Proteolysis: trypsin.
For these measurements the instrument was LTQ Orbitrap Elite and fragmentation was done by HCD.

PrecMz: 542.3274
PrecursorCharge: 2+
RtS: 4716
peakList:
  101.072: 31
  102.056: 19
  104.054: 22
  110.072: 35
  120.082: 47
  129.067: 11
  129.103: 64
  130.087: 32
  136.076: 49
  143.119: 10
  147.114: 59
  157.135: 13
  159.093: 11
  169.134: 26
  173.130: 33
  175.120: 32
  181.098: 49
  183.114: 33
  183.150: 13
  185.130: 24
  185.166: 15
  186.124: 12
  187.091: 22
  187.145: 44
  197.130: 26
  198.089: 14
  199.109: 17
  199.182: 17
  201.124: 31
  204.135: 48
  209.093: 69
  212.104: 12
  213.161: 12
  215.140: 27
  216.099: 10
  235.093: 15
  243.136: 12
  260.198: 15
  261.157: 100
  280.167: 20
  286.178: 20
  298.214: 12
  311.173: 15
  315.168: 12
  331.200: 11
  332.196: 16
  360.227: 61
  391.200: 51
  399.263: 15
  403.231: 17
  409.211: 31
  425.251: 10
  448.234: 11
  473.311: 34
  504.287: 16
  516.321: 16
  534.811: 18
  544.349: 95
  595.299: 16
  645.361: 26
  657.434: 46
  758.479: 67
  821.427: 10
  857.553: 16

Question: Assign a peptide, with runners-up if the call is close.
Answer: EPVTLALVGGK
Probability correct: 0.99

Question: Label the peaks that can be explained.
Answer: 261.16 is y3, 544.35 is y6, 209.09 is b2-18, 758.48 is y8, 129.10 is y1-18, 360.23 is y4, 147.11 is y1, 204.14 is y2, 657.43 is y7, 473.31 is y5, 130.09 is y1-17, 409.21 is b4-18, 286.18 is int TLA, 102.06 is a1, 199.11 is a2, 857.55 is y9, 399.26 is int TLAL, 186.12 is y2-18, 298.21 is int LAL